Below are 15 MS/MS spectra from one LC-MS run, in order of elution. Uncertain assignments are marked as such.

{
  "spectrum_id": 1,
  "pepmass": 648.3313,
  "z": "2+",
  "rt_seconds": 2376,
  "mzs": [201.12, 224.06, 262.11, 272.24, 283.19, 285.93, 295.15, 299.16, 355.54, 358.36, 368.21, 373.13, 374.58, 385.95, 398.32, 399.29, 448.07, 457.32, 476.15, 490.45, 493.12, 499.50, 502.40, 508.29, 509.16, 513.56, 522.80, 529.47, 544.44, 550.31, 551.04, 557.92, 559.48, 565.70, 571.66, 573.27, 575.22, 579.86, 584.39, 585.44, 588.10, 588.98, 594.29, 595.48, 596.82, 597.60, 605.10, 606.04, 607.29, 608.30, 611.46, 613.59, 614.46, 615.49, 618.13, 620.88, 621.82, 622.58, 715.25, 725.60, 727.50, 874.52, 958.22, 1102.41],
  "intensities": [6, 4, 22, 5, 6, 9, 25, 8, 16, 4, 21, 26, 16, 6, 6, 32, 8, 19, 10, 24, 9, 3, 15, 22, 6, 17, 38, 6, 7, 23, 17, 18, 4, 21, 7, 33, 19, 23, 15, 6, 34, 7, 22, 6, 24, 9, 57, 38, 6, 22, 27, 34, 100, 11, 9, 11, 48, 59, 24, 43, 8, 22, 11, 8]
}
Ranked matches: unknown
Precursor neutral mass: 1294.648 Da

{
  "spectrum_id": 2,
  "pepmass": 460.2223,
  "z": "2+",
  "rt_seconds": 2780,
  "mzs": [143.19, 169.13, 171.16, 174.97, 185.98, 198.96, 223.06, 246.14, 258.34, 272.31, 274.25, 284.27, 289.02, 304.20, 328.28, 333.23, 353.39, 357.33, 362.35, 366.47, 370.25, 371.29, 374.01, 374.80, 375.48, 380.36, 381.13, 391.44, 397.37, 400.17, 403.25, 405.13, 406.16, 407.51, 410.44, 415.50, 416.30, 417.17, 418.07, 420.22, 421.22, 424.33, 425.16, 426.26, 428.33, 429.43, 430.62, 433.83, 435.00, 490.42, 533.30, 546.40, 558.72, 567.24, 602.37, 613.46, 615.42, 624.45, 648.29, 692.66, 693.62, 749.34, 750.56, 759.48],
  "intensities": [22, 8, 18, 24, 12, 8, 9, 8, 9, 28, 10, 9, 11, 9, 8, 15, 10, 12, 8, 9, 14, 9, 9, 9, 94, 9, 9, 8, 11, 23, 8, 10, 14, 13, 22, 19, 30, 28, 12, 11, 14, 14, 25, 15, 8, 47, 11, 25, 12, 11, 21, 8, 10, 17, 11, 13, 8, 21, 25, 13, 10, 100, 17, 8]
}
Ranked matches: no confident match
Precursor neutral mass: 918.430 Da

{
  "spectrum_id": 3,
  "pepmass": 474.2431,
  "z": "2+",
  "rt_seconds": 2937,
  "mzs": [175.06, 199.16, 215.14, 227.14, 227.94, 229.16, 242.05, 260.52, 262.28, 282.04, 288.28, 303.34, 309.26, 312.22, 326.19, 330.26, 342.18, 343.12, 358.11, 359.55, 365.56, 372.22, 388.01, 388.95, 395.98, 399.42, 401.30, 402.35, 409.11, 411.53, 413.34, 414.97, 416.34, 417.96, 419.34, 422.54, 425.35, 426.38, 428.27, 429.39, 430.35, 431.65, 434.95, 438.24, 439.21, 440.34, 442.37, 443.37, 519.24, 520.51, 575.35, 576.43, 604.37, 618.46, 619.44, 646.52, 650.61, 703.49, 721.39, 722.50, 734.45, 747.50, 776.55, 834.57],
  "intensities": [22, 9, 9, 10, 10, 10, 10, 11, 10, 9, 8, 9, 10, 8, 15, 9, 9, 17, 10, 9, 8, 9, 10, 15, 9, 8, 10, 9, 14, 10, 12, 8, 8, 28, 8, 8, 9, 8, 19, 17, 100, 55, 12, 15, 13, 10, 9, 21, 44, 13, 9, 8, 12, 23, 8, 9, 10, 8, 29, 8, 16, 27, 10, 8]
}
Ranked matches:
#1 LSEVTDAGR	95%
Bonds covered: 6 of 8; Precursor neutral mass: 946.472 Da
Ions assigned:
- 175.06: y1
- 303.34: y3
- 312.22: b3-H2O
- 330.26: b3
- 519.24: y5
- 618.46: y6
- 619.44: y6 isotope
- 747.50: y7
- 834.57: y8

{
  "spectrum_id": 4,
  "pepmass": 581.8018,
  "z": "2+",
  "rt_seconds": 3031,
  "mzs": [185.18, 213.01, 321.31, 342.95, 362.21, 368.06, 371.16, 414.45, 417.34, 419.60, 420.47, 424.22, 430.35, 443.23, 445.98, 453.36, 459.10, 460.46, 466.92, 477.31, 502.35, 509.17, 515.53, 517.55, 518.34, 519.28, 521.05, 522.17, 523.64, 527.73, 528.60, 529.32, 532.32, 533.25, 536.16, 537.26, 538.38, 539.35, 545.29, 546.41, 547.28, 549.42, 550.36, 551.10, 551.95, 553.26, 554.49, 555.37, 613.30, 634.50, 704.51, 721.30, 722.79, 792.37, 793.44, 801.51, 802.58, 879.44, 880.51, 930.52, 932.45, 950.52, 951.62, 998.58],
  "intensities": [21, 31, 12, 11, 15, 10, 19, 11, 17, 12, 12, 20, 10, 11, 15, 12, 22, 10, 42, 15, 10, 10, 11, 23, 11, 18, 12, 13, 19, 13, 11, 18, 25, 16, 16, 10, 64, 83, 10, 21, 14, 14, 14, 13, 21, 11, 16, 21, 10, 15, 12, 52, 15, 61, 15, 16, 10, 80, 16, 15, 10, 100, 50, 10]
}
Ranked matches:
#1 VLASASDDGTVK	99%
Bonds covered: 7 of 11; Precursor neutral mass: 1161.589 Da
Ions assigned:
- 185.18: a2
- 213.01: b2
- 371.16: b4
- 424.22: b5-H2O
- 519.28: y5
- 529.32: b6
- 532.32: y11++
- 721.30: y7
- 792.37: y8
- 793.44: y8 isotope
- 879.44: y9
- 880.51: y9 isotope
- 932.45: y10-H2O
- 950.52: y10
- 951.62: y10 isotope

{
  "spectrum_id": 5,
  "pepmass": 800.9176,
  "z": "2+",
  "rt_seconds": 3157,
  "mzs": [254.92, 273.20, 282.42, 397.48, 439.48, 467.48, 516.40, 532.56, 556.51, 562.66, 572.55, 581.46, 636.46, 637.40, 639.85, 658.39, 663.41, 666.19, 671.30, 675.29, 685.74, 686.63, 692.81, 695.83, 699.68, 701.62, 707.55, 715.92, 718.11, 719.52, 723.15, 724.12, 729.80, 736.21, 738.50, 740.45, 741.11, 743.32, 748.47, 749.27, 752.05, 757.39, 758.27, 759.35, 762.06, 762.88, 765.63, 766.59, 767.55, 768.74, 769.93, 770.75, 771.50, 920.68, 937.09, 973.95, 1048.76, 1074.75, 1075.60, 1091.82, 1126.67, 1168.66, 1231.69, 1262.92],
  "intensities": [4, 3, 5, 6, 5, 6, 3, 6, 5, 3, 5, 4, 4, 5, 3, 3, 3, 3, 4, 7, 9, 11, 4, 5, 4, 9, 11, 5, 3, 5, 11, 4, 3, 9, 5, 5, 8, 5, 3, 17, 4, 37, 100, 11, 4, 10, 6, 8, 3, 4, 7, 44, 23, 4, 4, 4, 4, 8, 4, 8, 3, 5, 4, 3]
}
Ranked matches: none found
Precursor neutral mass: 1599.821 Da

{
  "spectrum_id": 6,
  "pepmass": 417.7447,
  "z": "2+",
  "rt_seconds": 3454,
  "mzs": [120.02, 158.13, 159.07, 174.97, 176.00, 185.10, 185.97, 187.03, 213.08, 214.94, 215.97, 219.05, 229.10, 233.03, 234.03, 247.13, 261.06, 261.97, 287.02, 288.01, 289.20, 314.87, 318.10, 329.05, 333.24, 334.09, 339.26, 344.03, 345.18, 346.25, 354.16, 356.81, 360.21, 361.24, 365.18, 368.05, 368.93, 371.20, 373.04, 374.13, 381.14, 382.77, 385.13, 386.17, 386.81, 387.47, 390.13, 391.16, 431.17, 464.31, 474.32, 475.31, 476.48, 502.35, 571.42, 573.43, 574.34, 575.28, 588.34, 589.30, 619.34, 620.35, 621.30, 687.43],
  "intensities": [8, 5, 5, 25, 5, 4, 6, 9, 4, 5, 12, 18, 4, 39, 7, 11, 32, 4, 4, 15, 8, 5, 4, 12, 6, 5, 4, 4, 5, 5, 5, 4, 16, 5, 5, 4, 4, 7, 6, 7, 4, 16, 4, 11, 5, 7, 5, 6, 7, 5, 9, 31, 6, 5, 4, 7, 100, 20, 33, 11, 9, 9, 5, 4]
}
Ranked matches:
#1 FIVAASAR	95%
Bonds covered: 6 of 7; Precursor neutral mass: 833.475 Da
Ions assigned:
- 174.97: y1
- 233.03: a2
- 261.06: b2
- 288.01: y6++
- 333.24: y3
- 360.21: b3
- 361.24: b3 isotope
- 386.17: y4-H2O
- 431.17: b4
- 474.32: a5
- 475.31: y5
- 476.48: y5 isotope
- 502.35: b5
- 574.34: y6
- 575.28: y6 isotope
- 687.43: y7

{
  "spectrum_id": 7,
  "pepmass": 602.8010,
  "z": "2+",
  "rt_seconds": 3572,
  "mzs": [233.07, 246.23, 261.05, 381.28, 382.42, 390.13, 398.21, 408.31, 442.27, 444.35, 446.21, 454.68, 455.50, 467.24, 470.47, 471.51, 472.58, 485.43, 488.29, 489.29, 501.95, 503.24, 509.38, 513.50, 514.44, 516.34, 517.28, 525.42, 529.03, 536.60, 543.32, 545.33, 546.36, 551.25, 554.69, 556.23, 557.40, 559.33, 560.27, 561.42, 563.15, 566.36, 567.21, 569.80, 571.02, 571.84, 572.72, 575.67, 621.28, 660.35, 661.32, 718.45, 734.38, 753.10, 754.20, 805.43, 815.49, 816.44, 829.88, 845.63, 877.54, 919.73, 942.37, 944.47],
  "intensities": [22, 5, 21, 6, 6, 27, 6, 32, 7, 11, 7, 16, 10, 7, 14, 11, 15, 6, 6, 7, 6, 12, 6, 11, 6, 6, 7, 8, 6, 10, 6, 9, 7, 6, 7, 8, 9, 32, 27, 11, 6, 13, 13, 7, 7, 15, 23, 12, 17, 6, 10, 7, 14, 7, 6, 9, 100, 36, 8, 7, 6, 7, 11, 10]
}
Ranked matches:
#1 FLEPGGTGEAAR	95%
Bonds covered: 7 of 11; Precursor neutral mass: 1203.587 Da
Ions assigned:
- 233.07: a2
- 246.23: y2
- 261.05: b2
- 390.13: b3
- 408.31: y9++
- 446.21: y4
- 503.24: y5
- 516.34: a5
- 661.32: y7
- 718.45: y8
- 815.49: y9
- 816.44: y9 isotope
- 944.47: y10

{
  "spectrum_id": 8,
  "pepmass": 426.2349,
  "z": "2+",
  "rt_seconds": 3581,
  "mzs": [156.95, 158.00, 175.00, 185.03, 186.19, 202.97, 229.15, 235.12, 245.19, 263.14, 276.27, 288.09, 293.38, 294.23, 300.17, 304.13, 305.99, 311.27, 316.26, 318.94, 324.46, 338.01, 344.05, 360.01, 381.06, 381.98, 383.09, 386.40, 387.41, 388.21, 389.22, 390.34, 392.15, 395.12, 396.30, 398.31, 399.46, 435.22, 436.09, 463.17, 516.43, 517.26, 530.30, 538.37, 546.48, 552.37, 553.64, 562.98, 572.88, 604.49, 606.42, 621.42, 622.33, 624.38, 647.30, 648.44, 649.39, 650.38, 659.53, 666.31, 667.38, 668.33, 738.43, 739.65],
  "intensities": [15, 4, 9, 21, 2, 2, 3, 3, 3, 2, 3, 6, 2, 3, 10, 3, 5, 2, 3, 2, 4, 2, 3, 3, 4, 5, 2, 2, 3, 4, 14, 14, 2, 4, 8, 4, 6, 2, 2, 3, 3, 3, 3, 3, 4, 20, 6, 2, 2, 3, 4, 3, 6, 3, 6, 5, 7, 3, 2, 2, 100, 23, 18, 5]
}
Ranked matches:
#1 LADYTIR	95%
Bonds covered: 6 of 6; Precursor neutral mass: 850.455 Da
Ions assigned:
- 156.95: a2 or y1-H2O
- 175.00: y1
- 185.03: b2
- 288.09: y2
- 300.17: b3
- 389.22: y3
- 463.17: b4
- 552.37: y4
- 667.38: y5
- 668.33: y5 isotope
- 738.43: y6

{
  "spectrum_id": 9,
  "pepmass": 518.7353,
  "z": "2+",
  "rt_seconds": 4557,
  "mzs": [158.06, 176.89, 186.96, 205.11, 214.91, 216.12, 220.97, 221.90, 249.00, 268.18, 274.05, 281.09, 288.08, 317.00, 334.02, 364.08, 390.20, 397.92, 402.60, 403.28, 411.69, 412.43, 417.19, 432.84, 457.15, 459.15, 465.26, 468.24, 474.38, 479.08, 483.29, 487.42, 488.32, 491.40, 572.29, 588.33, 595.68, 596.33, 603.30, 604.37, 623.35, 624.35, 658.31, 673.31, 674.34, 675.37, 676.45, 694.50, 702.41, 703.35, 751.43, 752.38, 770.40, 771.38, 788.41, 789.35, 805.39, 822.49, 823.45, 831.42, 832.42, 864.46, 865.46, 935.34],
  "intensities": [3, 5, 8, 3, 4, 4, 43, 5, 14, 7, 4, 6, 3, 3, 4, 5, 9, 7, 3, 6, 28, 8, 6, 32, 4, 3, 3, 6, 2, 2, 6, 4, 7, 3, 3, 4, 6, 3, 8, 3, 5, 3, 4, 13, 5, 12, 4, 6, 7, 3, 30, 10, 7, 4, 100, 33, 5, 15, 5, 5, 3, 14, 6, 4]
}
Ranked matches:
#1 TFDTDYFK	85%
Bonds covered: 5 of 7; Precursor neutral mass: 1035.456 Da
Ions assigned:
- 220.97: a2
- 249.00: b2
- 364.08: b3
- 457.15: y3
- 465.26: b4
- 572.29: y4
- 673.31: y5
- 674.34: y5 isotope
- 770.40: y6-H2O
- 788.41: y6
- 789.35: y6 isotope
- 935.34: y7

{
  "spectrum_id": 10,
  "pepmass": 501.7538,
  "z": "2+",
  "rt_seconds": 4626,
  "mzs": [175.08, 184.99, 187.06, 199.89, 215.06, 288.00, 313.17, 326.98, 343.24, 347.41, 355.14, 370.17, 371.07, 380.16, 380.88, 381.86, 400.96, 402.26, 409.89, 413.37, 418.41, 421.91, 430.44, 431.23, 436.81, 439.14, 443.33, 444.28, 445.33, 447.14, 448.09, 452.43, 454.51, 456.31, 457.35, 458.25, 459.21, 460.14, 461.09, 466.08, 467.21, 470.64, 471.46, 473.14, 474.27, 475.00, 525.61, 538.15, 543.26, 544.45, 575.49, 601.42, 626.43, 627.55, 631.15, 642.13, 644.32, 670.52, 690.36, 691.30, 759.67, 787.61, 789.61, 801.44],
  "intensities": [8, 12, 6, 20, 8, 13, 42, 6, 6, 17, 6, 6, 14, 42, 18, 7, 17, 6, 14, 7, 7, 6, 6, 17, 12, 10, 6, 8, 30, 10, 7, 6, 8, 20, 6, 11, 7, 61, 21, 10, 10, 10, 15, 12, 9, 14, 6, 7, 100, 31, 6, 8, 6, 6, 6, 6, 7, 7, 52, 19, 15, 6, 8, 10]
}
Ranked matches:
#1 [Acetyl]-AAQFPVDGR	85%
Bonds covered: 5 of 8; Precursor neutral mass: 1001.493 Da
Ions assigned:
- 175.08: y1
- 184.99: b2
- 215.06: y2-NH3
- 313.17: b3
- 409.89: y7++
- 445.33: y8++
- 460.14: b4
- 461.09: b4 isotope
- 543.26: y5
- 544.45: y5 isotope
- 690.36: y6
- 691.30: y6 isotope

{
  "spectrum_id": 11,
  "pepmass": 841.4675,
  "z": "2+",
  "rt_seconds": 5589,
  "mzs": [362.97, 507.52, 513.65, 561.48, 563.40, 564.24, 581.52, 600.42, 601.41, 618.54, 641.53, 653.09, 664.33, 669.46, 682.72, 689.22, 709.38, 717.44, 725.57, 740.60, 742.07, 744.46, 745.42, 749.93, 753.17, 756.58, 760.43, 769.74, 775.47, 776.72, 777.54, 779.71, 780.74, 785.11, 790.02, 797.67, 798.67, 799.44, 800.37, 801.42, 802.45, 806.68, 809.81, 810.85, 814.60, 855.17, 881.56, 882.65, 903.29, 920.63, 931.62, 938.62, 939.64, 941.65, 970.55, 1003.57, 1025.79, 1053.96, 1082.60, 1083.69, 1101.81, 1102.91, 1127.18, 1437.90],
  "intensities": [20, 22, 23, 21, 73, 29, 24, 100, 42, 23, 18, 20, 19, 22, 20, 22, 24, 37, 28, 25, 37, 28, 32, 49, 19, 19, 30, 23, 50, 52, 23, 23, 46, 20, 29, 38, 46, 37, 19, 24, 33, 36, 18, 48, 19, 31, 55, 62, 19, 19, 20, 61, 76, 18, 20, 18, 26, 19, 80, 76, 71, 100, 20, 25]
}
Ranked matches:
#1 [Acetyl]-AAPVTVYGPAISPAVAR	80%
Precursor neutral mass: 1680.920 Da
Ions assigned:
- 563.40: b6-H2O
- 564.24: b6-H2O isotope
- 581.52: b6
- 600.42: y6
- 601.41: y6 isotope
- 740.60: y15-H2O++
- 744.46: b7
- 785.11: y16++
- 801.42: b8
- 881.56: y9
- 920.63: y10-H2O
- 938.62: y10
- 1082.60: b11
- 1101.81: y11

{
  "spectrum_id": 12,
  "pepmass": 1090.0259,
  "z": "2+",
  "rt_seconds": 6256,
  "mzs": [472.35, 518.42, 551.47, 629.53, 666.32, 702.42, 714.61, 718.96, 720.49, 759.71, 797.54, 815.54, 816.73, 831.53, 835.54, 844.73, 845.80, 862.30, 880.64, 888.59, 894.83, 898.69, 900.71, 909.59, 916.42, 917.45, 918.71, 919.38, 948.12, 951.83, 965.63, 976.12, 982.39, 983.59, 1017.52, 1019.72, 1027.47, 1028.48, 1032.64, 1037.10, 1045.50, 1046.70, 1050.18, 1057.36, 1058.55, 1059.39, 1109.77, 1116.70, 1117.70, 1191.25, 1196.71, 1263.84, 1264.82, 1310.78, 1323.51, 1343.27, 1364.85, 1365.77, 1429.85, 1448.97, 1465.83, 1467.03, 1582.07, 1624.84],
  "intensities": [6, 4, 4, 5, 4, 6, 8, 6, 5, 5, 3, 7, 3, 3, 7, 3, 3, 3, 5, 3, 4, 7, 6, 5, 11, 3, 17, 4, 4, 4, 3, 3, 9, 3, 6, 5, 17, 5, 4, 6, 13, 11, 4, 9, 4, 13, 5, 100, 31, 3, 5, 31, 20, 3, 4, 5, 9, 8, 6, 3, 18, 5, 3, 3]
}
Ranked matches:
#1 DLDPDSATTFPSTLAELTER	99%
Bonds covered: 10 of 19; Precursor neutral mass: 2178.037 Da
Ions assigned:
- 518.42: y4
- 629.53: y5-H2O
- 714.61: b7
- 797.54: b8-H2O
- 815.54: b8
- 816.73: b8 isotope
- 831.53: y7
- 888.59: a9
- 898.69: b9-H2O
- 916.42: b9
- 917.45: b9 isotope
- 918.71: y17++
- 976.12: y18++
- 1019.72: y9
- 1032.64: y19++
- 1045.50: b10-H2O
- 1116.70: y10
- 1117.70: y10 isotope
- 1263.84: y11
- 1264.82: y11 isotope
- 1364.85: y12
- 1365.77: y12 isotope
- 1448.97: y13-NH3
- 1465.83: y13
- 1467.03: y13 isotope

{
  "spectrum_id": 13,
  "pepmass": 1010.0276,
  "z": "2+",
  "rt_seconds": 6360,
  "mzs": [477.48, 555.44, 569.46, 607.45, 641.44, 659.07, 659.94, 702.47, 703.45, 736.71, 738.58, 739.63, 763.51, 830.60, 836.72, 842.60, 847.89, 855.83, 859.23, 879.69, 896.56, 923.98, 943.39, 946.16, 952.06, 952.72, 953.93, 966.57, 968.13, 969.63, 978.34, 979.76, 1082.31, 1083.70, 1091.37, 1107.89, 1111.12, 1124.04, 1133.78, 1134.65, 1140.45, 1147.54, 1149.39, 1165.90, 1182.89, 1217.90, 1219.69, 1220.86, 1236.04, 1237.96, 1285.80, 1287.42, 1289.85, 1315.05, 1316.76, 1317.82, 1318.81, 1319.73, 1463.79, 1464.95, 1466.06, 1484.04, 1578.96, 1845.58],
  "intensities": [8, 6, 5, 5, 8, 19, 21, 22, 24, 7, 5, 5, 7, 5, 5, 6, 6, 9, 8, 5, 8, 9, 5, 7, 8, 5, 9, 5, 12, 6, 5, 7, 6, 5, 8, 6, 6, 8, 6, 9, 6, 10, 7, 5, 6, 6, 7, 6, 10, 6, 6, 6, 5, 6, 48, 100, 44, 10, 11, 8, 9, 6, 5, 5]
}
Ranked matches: no peptide assigned
Precursor neutral mass: 2018.041 Da

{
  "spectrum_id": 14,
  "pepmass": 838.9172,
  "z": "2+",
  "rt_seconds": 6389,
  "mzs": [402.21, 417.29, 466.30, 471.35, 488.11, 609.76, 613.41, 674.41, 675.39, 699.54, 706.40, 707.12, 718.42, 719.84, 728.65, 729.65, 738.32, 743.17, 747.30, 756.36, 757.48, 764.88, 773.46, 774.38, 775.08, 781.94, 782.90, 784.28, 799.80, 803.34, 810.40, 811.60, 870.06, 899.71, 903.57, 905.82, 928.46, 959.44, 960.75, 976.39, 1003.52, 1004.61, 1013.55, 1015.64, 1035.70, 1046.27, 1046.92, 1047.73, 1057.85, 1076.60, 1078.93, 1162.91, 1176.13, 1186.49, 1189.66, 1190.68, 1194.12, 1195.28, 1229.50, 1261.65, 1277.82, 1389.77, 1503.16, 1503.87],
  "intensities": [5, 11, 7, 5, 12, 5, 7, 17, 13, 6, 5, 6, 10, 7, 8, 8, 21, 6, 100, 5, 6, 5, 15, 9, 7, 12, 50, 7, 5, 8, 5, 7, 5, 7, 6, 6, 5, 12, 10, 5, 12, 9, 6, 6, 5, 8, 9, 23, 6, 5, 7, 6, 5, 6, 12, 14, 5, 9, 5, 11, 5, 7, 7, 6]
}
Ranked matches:
#1 [Acetyl]-AAPTTFSGEVWAELR	99%
Bonds covered: 8 of 14; Precursor neutral mass: 1675.820 Da
Ions assigned:
- 417.29: y3
- 466.30: b5-H2O
- 488.11: y4
- 613.41: b6-H2O
- 674.41: y5
- 718.42: b7
- 747.30: y13++
- 756.36: y6-NH3
- 757.48: b8-H2O
- 773.46: y6
- 774.38: y6 isotope
- 959.44: y8
- 1003.52: b10
- 1004.61: b10 isotope
- 1046.27: y9
- 1189.66: b11
- 1389.77: b13

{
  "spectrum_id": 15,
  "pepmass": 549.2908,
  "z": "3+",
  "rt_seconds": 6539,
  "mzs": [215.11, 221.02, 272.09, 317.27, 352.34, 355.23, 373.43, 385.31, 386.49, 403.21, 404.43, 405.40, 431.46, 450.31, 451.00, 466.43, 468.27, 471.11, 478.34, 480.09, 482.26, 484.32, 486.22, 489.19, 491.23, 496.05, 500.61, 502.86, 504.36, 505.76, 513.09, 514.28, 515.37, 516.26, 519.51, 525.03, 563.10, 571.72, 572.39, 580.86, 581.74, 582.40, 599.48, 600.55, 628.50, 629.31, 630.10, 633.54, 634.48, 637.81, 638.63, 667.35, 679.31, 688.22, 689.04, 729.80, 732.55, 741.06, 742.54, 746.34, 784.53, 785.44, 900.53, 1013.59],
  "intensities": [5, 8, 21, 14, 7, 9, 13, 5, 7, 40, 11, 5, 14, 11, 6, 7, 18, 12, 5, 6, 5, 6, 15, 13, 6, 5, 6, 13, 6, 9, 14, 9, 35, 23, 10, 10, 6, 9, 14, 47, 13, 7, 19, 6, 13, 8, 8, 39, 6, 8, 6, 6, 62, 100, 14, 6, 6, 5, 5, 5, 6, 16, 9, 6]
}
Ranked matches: no reliable match
Precursor neutral mass: 1644.851 Da

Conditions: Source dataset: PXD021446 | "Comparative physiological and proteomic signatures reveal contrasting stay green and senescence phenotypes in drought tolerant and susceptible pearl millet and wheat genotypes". The study covers Triticum aestivum and [Pennisetum] glaucum subsp. monodii. Experimental condition: extract: total protein, SDS-PAGE pre-fractionated, in-gel tryptic digest. For digestion, trypsin was used. Instrument: LTQ Orbitrap Elite; fragmentation: CID. The fragment scans are low resolution (about ±0.5 m/z).